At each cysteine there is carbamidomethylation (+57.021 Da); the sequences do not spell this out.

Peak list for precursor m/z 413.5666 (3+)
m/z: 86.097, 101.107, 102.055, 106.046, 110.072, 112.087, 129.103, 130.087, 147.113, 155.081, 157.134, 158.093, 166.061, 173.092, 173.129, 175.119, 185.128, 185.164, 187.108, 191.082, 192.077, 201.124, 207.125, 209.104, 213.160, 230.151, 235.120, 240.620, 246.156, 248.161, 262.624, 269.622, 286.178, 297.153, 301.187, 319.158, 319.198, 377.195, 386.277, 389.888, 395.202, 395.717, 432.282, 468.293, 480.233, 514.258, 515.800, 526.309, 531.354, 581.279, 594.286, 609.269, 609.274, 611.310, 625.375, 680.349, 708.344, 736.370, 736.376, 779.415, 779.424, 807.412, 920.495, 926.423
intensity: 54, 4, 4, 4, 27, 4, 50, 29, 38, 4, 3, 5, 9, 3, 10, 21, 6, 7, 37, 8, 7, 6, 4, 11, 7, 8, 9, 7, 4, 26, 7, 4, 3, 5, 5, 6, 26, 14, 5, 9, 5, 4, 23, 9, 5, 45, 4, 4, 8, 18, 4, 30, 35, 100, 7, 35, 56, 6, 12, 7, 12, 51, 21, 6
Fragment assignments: 708.344 b6; 86.097 Imm-L/I; 807.412 b7; 129.103 y1-H2O; 147.113 y1; 680.349 a6; 609.274 b5; 130.087 y1-NH3; 110.072 Imm-H; 248.161 y2; 319.198 y3; 432.282 y4; 920.495 b8; 581.279 a5; 209.104 b2; 389.888 y10+++; 531.354 y5; 230.151 y2-H2O; 185.164 internal-VL-CO; 240.620 b4++; 779.415 a7; 213.160 internal-VL; 185.128 internal-LA; 480.233 b4; 395.202 b7-H2O++; 301.187 y3-H2O; 102.055 Imm-E; 155.081 internal-AT-H2O; 515.800 y9++; 112.087 Imm-R-NH3; 101.107 Imm-K; 173.092 internal-AT; 157.134 internal-LA-CO; 286.178 internal-LAT
ID: AHRDEVVLATK, 0.99
Modified residues: none
Explained intensity: 60%
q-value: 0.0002
Protein's organism: Streptomyces rimosus
Observed mass: 1237.678 Da
Order not fixed by the main ion series: R3-D4

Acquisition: The biological source of the sample is Streptomyces rimosus subsp. rimosus. Sample details: material: cells. Digestion enzyme: trypsin. The data come from Q Exactive HF. Where isotope peaks gave a fragment's charge, it was converted to its singly charged m/z.